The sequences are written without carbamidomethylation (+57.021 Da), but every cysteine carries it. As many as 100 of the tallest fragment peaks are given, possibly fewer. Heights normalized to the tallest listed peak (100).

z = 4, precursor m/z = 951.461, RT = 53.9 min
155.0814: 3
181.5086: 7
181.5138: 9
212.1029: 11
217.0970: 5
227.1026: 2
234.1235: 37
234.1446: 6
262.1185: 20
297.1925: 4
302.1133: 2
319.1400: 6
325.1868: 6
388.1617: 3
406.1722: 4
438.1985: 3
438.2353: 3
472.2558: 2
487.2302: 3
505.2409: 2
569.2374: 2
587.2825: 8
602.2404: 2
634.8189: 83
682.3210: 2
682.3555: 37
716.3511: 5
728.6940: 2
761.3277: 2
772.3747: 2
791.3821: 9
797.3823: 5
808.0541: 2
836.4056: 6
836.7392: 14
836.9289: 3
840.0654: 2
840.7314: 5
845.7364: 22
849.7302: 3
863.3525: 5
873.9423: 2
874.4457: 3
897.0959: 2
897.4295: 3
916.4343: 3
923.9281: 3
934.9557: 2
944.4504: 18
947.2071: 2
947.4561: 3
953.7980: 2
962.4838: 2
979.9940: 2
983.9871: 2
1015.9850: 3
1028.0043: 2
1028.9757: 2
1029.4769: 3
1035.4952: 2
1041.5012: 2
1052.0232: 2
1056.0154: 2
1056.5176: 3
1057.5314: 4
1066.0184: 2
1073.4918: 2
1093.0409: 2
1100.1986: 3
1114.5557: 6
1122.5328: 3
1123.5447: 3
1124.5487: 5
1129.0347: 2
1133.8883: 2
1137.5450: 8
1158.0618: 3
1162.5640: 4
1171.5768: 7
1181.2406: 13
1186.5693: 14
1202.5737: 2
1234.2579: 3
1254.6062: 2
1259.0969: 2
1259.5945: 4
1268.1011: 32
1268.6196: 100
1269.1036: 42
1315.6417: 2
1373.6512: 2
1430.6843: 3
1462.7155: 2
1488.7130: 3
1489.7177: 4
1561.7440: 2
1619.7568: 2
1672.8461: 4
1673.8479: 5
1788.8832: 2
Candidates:
1) NFGSVNEDPIFKGNKVPNPEMGYPGGIFDPFGFSK (confidence 99%)
Modified residues: none
Elemental formula: C176H252N42O51S
Explained intensity: 74%
Bond coverage: 19 of 34
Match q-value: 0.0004
Species: Chlamydomonas reinhardtii
Neutral mass: 3801.815 Da
Residues whose order the peaks leave open: N1-F2, N6-D8, P9-I10, F11-V16, P17-E20, P30-F31, G32-F33, S34-K35
Labelled peaks: 1268.6196 y12, 634.8189 y12(2+), 682.3555 y6, 234.1235 a2, 1268.1011 b23(2+), 845.7364 b23(3+), 262.1185 b2, 944.4504 y8, 1186.5693 b22(2+), 1181.2406 y33(3+), 212.1029 int(PN), 791.3821 b22(3+), 587.2825 int(PGGIFD), 1171.5768 y11, 325.1868 int(PGGI), 319.1400 b3, 234.1446 y2, 1114.5557 y10, 863.3525 b8, 716.3511 y13(2+), 797.3823 y7, 1259.5945 b23-NH3(2+), 406.1722 b4, 1489.7177 y14+i, 1057.5314 y9, 897.4295 b25(3+)+i, 947.4561 p-NH3(4+)+i, 874.4457 b16(2+)+i, 438.1985 int(PNPE), 1029.4769 y19(2+)+i, 1158.0618 b21(2+), 438.2353 y4, 1122.5328 b31(3+), 1488.7130 y14, 487.2302 b5-H2O, 388.1617 b4-H2O, 1100.1986 y30(3+), 155.0814 int(PG), 772.3747 b21(3+), 1373.6512 b26(2+), 505.2409 b5, 953.7980 b27(3+), 472.2558 int(PGGIF), 1619.7568 y15, 873.9423 b16(2+), 1028.9757 y19(2+), 897.0959 b25(3+), 302.1133 b3-NH3, 569.2374 int(PNPEM), 227.1026 int(PE), 728.6940 b20(3+), 1073.4918 b10, 1259.0969 b23-H2O(2+), 947.2071 p-NH3(4+)

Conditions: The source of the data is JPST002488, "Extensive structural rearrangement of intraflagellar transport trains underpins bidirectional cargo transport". Origin (species): Chlamydomonas reinhardtii. Sample details: strain: CC-4422 (dhc1b-3, mt+); genotype: dhc1b-3 temperature-sensitive dynein-2 heavy chain mutant; material: cilia; treatment: 34 °C for 10 hours, in situ DSSO cross-linking; medium: Tris-acetate-phosphate (TAP); extract: DSSO cross-linked peptides, size exclusion chromatography fraction; fraction: SEC A4. Digestion was done with trypsin. Acquired on Orbitrap Eclipse.